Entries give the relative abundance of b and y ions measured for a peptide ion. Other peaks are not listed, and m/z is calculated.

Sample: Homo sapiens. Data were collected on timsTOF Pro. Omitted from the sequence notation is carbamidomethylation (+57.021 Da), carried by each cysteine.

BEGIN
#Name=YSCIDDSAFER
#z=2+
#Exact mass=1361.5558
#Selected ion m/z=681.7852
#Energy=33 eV
| MZ | rel_int | label |
| ---: | ---: | ---: |
| 304.1616 | 24 | y2 |
| 411.1333 | 38 | b3 |
| 451.2299 | 39 | y3 |
| 522.2671 | 30 | y4 |
| 609.2991 | 100 | y5 |
| 724.3260 | 74 | y6 |
| 839.3530 | 26 | y7 |
| 952.4371 | 68 | y8 |
| 1112.4677 | 33 | y9 |
| 1199.4998 | 38 | y10 |
END

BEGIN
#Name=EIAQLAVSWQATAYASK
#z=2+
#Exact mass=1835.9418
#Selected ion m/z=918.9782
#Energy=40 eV
| MZ | rel_int | label |
| ---: | ---: | ---: |
| 243.1339 | 100 | b2 |
| 314.1711 | 61 | b3 |
| 442.2296 | 47 | b4 |
| 468.2453 | 95 | y4 |
| 539.2824 | 48 | y5 |
| 555.3137 | 70 | b5 |
| 640.3301 | 61 | y6 |
| 725.4192 | 42 | b7 |
| 812.4512 | 24 | b8 |
| 1112.5371 | 29 | y10 |
| 1211.6055 | 62 | y11 |
END

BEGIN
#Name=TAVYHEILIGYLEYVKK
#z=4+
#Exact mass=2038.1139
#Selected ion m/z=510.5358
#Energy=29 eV
| MZ | rel_int | label |
| ---: | ---: | ---: |
| 275.2078 | 52 | y2 |
| 351.1663 | 89 | b6(2+) |
| 374.2762 | 72 | y3 |
| 537.3395 | 57 | y4 |
| 572.2827 | 100 | b5 |
| 613.3632 | 41 | y10(2+) |
| 666.3821 | 38 | y5 |
| 701.3253 | 60 | b6 |
| 779.4662 | 52 | y6 |
| 814.4094 | 52 | b7 |
| 927.4935 | 21 | b8 |
| 942.5295 | 46 | y7 |
| 999.5510 | 60 | y8 |
END

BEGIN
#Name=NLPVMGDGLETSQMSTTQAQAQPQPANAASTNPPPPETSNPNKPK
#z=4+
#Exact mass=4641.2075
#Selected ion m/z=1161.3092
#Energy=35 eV
| MZ | rel_int | label |
| ---: | ---: | ---: |
| 424.2554 | 40 | b4 |
| 555.2960 | 26 | b5 |
| 727.3444 | 27 | b7 |
| 897.4499 | 53 | b9 |
| 1129.0640 | 15 | y22(2+) |
| 1177.5905 | 100 | y23(2+) |
| 1214.5721 | 25 | b12 |
| 1277.1382 | 67 | y25(2+) |
| 1440.7153 | 43 | y28(2+) |
| 1541.7631 | 20 | y30(2+) |
END

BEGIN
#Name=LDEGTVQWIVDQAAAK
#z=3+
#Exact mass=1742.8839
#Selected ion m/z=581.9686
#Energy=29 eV
| MZ | rel_int | label |
| ---: | ---: | ---: |
| 289.1870 | 20 | y3 |
| 358.1609 | 41 | b3 |
| 360.2242 | 27 | y4 |
| 488.2827 | 100 | y5 |
| 501.2744 | 78 | y9(2+) |
| 516.2300 | 36 | b5 |
| 603.3097 | 53 | y6 |
| 615.2985 | 29 | b6 |
| 702.3781 | 74 | y7 |
| 743.3570 | 45 | b7 |
| 758.3937 | 36 | y14(2+) |
| 815.4622 | 30 | y8 |
| 929.4363 | 28 | b8 |
| 1001.5414 | 39 | y9 |
| 1042.5204 | 29 | b9 |
| 1129.6000 | 29 | y10 |
END

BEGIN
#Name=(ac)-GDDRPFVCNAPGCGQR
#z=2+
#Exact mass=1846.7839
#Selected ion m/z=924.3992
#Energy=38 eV
| MZ | rel_int | label |
| ---: | ---: | ---: |
| 486.1943 | 47 | b4 |
| 520.2296 | 80 | y4 |
| 577.2511 | 83 | y5 |
| 674.3039 | 40 | y6 |
| 859.3839 | 100 | y8 |
| 1019.4146 | 74 | y9 |
END